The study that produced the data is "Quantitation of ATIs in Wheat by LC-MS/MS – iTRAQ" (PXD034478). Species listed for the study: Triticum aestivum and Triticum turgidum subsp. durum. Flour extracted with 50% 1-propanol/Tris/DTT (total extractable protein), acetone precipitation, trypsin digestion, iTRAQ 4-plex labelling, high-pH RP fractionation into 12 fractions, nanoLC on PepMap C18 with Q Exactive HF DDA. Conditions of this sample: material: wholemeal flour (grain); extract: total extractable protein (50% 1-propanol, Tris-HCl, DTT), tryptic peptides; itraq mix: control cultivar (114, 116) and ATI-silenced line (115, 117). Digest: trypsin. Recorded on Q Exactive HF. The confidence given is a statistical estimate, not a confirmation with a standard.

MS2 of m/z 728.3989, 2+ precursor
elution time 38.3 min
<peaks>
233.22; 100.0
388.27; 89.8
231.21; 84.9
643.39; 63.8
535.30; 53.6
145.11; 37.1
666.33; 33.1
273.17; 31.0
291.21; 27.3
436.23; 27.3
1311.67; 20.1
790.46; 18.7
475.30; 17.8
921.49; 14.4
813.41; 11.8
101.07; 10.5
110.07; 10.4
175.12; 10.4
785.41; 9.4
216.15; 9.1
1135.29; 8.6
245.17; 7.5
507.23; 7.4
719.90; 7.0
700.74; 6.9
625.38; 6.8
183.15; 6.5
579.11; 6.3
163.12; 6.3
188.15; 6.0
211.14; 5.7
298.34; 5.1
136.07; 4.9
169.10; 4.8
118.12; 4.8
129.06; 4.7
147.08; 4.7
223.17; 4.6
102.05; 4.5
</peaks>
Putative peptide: [+144.1021]-QYVMFPASPK[+144.1021]
Confidence: almost certain
Elemental formula: C63[13C]6H106N14[15N]2O16S | Precursor mass error: -0.2 ppm | Bonds covered: 8 of 9 | Precursor neutral mass: 1454.783 Da | Order not shown by the fragments: P6-A7
Peak assignments:
<peaks>
233.22; 100.0 (none)
388.27; 89.8 (y2)
231.21; 84.9 (none)
643.39; 63.8 (y5)
535.30; 53.6 (b3)
145.11; 37.1 (whole tag)
666.33; 33.1 (b4)
273.17; 31.0 (b1)
291.21; 27.3 (y1)
436.23; 27.3 (b2)
1311.67; 20.1 (none)
790.46; 18.7 (y6)
475.30; 17.8 (y3)
921.49; 14.4 (y7)
813.41; 11.8 (b5)
101.07; 10.5 (Imm-Q)
110.07; 10.4 (none)
175.12; 10.4 (none)
785.41; 9.4 (a5)
216.15; 9.1 (none)
1135.29; 8.6 (none)
245.17; 7.5 (a1)
507.23; 7.4 (none)
719.90; 7.0 (none)
700.74; 6.9 (none)
625.38; 6.8 (y5-H2O)
183.15; 6.5 (none)
579.11; 6.3 (none)
163.12; 6.3 (none)
188.15; 6.0 (none)
211.14; 5.7 (none)
298.34; 5.1 (none)
136.07; 4.9 (Imm-Y)
169.10; 4.8 (internal PA)
118.12; 4.8 (none)
129.06; 4.7 (none)
147.08; 4.7 (none)
223.17; 4.6 (none)
102.05; 4.5 (none)
</peaks>